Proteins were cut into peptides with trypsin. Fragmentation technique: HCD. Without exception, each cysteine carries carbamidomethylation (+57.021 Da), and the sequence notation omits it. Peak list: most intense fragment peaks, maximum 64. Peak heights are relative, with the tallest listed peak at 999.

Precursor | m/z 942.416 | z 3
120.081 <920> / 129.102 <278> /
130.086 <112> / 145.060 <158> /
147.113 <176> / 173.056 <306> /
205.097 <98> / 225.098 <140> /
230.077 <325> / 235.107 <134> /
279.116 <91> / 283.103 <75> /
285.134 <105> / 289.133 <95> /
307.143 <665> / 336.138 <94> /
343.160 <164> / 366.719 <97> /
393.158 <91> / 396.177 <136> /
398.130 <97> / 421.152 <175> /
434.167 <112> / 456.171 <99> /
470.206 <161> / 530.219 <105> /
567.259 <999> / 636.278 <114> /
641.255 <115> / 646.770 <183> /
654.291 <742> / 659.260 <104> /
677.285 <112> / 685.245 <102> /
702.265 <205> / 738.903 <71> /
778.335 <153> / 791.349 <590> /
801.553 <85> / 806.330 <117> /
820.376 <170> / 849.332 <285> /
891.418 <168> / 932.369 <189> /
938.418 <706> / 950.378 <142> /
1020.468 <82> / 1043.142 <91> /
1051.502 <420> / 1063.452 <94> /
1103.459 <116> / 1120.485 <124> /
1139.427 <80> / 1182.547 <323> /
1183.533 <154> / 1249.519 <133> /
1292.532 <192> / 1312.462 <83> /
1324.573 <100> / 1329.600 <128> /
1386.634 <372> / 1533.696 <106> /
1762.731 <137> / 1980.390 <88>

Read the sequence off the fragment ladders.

Precursor (3+) at m/z 942.416: neutral mass 2824.226 Da.

y-ion series, C-terminus onward, starting at 19.018 (water plus a proton):
y1 147.113: +128.095 = K
y2 307.143: +160.030 = C(+57.02)
y3 470.206: +163.063 = Y
y4 567.259: +97.053 = P
y5 654.291: +87.032 = S
y6 791.349: +137.058 = H
y7 938.418: +147.069 = F
y8 1051.502: +113.084 = L/I
y9 1182.547: +131.045 = M
y10 1329.600: +147.053 = F
y11 1386.634: +57.034 = G
y12 1533.696: +147.062 = F
Last y ion to MH+: 1291.54 = a stretch of undetermined residues

Here is the b series, read from the N-terminus and starting from a proton (1.007):
b(n) 173.056: +172.049 = a gap consistent with D + G
b(n) 230.077: +57.021 = G
b(n) 702.265: +472.188 = a stretch of undetermined residues
b(n) 849.332: +147.067 = F
b(n) 950.378: +101.046 = T
b(n) 1292.532: +342.154 = a stretch of undetermined residues

Result: [172.049]G[472.188]FT[342.154]FGFMLFHSPYCK, incomplete where a mass is shown. Any L could be I.

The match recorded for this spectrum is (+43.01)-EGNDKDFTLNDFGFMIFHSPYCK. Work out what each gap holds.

172.049: (+43.01)-E, 172.048 by calculation
472.188: NDKD, 472.192 by calculation
342.154: LND, 342.154 by calculation
Calculated mass 2824.226 Da; observed 2824.226 Da.

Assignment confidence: confident
Labelled peaks:
567.259 → y4
120.081 → immonium F
654.291 → y5
938.418 → y7
307.143 → y2
791.349 → y6
1051.502 → y8
1386.634 → y11
230.077 → b2
1182.547 → y9
173.056 → b1
849.332 → b7
129.102 → y1-H2O
702.265 → b6
1292.532 → b11
932.369 → b8-H2O
646.770 → b11^2
147.113 → y1
421.152 → internal PYC
343.160 → internal LND
470.206 → y3
145.060 → a1
950.378 → b8
225.098 → internal HS
396.177 → y6^2
1329.600 → y10
636.278 → y5-H2O
434.167 → internal NDFG
130.086 → y1-NH3
1533.696 → y12
285.134 → internal FH
685.245 → b6-NH3
205.097 → internal FG
289.133 → y2-H2O
336.138 → internal GFM
279.116 → internal FM